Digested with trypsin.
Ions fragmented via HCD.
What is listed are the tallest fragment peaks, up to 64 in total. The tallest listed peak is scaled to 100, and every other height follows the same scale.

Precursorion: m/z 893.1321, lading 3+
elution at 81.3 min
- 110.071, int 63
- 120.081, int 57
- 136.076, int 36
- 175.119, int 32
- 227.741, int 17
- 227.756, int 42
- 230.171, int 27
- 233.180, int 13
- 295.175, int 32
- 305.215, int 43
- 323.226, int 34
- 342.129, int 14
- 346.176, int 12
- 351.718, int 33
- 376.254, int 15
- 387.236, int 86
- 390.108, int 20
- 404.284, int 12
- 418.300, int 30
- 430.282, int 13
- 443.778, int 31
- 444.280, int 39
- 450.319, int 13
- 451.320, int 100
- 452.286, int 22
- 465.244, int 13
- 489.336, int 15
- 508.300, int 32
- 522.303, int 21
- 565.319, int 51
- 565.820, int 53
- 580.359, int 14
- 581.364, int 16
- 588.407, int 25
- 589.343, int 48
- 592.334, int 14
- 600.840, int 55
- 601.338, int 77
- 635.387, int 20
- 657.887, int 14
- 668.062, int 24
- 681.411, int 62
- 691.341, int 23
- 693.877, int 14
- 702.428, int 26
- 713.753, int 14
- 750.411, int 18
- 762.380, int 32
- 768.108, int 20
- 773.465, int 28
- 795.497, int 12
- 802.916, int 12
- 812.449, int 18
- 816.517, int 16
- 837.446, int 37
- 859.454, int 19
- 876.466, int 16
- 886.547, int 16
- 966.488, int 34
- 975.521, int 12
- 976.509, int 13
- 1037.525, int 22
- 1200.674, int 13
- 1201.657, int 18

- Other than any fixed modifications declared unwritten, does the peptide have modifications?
  Yes. The peptide carries the following: a TMTpro tag on the N-terminus, carbamidomethylation on C10 and a TMTpro tag on K17.

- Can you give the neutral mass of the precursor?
  Multiplying (m/z − 1.00728) by 3 gives a neutral mass of 2676.374 Da.

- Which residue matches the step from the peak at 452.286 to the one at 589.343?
  gap=137.057; residue=histidine (H); residue mass=137.059

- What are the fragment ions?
  451.320: y1 | 580.359: y2 | 681.411: y3 | 812.449: y4 | 975.521: y5 | 452.286: b1 | 589.343: b2 | 295.175: b2²⁺ | 702.428: b3 | 351.718: b3²⁺ | 773.465: b4 | 387.236: b4²⁺ | 886.547: b5 | 443.778: b5²⁺ | 508.300: b6²⁺ | 565.319: b7²⁺ | 1200.674: b8 | 600.840: b8²⁺ | 390.108: internal C(cam)ND | 110.071: immonium H | 120.081: immonium F | 136.076: immonium Y | 305.215: tag ion | 565.820: b7²⁺ M+1 | 601.338: b8²⁺ M+1

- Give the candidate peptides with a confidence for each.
  1) (tmtpro)-FHLALENAIC(cam)NDYMTEK(tmtpro) | 0.90

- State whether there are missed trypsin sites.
  There are none.

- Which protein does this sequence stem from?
  GDP-fucose protein O-fucosyltransferase 4 (FUT11, Q495W5), residues 276 to 292.